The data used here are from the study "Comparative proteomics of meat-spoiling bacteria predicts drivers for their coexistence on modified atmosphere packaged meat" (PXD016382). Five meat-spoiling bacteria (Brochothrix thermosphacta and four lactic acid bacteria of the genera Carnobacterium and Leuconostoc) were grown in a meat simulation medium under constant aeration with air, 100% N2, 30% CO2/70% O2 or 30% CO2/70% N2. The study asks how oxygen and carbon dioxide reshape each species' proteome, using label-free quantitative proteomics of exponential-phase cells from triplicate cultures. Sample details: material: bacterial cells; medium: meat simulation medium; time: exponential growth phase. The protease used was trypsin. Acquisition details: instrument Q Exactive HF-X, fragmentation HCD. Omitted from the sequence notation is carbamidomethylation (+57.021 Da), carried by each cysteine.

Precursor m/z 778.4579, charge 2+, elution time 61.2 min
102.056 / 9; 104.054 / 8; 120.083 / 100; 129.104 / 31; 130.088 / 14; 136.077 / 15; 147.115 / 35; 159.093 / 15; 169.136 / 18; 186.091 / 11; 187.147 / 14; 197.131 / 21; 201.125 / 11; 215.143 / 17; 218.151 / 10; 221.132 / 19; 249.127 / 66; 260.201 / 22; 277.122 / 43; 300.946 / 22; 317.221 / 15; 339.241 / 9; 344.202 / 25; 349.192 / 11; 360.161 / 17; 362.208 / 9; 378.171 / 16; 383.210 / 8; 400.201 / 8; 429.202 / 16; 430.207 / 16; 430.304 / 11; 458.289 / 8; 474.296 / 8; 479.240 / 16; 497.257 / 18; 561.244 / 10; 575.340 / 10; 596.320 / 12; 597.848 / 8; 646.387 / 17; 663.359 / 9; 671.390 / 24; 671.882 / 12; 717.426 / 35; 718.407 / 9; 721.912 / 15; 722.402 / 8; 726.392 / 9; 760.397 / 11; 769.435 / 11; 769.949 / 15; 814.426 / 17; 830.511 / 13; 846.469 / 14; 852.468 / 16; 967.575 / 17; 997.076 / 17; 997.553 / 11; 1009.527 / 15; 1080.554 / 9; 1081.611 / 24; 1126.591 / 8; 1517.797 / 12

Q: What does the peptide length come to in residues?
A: Number of residues: 14.

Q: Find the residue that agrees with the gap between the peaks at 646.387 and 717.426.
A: The observed gap, 71.039, agrees with the residue mass of alanine (A), 71.037.

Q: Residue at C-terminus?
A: Lysine, i.e. K.

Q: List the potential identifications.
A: ITFLNHLASELGLK - very strong

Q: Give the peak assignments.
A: immonium E (102.056), immonium F (120.083), y1-H2O (129.104), y1-NH3 (130.088), y1 (147.115), a2 (187.147), b2-H2O (197.131), b2 (215.143), int. TF-CO (221.132), int. TF (249.127), y2 (260.201), y3 (317.221), b3-H2O (344.202), b3 (362.208), y4 (430.304), y11 2+ (597.848), y6 (646.387), y12 2+ (671.390), y7 (717.426), y13 2+ (721.912), b6 (726.392), prec-H2O 2+ (769.435), prec-NH3 2+ (769.949), y8 (830.511), y9 (967.575), b9 (997.553), y10 (1081.611), b10 (1126.591)
Likely co-fragmented peptide: FETFPVWNVPLKHPLNIAYEAATVDLK/4 at m/z 778.93, with b2 (277.122), b3 (378.171), y4 (474.296), y8 (846.469), y9 (1009.527)